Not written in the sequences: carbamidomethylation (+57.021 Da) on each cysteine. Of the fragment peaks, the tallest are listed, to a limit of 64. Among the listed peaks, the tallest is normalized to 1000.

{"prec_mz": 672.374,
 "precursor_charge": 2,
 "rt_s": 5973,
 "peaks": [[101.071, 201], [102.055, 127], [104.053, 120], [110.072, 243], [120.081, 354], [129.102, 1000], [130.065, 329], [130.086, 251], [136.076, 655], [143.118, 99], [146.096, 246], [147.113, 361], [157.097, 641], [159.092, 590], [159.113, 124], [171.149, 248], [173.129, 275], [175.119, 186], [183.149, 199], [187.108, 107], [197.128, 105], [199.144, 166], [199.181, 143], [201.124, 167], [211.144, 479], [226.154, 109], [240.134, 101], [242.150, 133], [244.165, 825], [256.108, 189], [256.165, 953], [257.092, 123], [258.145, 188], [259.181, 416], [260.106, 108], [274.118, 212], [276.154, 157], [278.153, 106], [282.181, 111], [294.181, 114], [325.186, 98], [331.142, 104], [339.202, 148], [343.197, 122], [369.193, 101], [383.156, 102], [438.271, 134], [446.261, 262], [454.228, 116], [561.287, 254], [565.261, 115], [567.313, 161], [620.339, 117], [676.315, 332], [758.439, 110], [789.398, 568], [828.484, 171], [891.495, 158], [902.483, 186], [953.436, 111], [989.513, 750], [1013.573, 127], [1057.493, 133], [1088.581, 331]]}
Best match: GVVVSILDDGIEK (almost certain, 99%)
Modified residues: none; Elemental formula: C59H102N14O21; Calculated monoisotopic mass: 1342.7344 Da; Backbone bonds with an ion: 10 of 12; Residues the ladder does not order: G1-V2, G10-I11
Fragment annotation: a2 (129.102); b3 (256.165); y9 (989.513); b2 (157.097); y7 (789.398); y1 (147.113); y6 (676.315); y10 (1088.581); y4 (446.261); y5 (561.287); y1-NH3 (130.086); y2-H2O (258.145); y8 (902.483); y2 (276.154); imm(E) (102.055)

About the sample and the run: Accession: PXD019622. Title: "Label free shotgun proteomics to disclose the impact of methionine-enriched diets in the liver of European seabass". Sample from Dicentrarchus labrax. Sample conditions: material: liver; time: 85 days of feeding. Proteolysis was carried out with trypsin. Mass spectrometer: Q Exactive.